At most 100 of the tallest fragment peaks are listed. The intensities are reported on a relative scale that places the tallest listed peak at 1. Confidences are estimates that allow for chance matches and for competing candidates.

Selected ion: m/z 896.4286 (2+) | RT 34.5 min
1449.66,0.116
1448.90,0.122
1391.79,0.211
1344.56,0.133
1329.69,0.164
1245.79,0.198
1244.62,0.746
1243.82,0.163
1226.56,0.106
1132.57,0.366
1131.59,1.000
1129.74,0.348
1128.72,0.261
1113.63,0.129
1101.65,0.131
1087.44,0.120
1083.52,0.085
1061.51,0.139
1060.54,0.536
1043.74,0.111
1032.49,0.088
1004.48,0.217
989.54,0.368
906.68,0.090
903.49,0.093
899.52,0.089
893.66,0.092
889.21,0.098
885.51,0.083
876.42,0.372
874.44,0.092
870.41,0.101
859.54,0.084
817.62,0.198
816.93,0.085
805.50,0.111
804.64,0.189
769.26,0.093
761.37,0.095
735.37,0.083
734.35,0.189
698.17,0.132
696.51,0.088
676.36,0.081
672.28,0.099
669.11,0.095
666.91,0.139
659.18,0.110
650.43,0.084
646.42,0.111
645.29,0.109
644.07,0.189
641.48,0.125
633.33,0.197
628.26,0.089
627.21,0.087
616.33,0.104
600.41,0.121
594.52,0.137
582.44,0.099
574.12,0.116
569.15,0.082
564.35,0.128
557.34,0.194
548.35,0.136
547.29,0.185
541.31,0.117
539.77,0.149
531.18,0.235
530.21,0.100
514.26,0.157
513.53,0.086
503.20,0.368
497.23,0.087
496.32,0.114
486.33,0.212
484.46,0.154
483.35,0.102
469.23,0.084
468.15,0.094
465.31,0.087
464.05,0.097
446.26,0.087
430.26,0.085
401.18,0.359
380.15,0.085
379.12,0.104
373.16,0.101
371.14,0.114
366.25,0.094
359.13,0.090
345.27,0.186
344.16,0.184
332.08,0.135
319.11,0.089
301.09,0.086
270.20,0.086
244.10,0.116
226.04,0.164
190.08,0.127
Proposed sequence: NDNGFIAALDQSGGSTPK (confidence 99%)
Modifications: none; Chemical formula: C75H118N22O29; Precursor error: -0.5 ppm; Matched intensity: 38%; Cleavages seen: 11 of 17; Precursor neutral mass: 1790.843 Da; Order taken from the database: N1-N3, S12-S15, P17-K18
Ions assigned:
  244.10 y2
  345.27 y3
  633.33 y7
  761.37 y8
  876.42 y9
  989.54 y10
  1060.54 y11
  1131.59 y12
  1244.62 y13
  1391.79 y14
  696.51 y14²⁺
  1448.90 y15
  344.16 b3
  401.18 b4
  616.33 y7-NH3
  1113.63 y12-H2O
  530.21 b5-H2O
  531.18 b5-NH3
  373.16 a4
  1061.51 y11 13C
  1132.57 y12 13C
  1245.79 y13 13C

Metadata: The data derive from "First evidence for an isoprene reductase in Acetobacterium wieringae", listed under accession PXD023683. An anaerobic enrichment culture dominated by Acetobacterium wieringae (with a minor Comamonas sp.) was grown on H2/bicarbonate with or without isoprene to find proteins involved in isoprene reduction to methylbutene. Label-free comparative metaproteomics of replicate cultures from both conditions was combined with metagenome-assembled genomes. Recorded for this sample: organism: enrichment culture (Acetobacterium wieringae and Comamonas sp.); material: cells; medium: H2/bicarbonate minimal medium; treatment: no isoprene; time: 10 days. The peptides result from digestion with trypsin. Tandem mass spectra were obtained on Orbitrap Fusion Lumos by means of HCD fragmentation. Fragment tolerance: 0.5 m/z.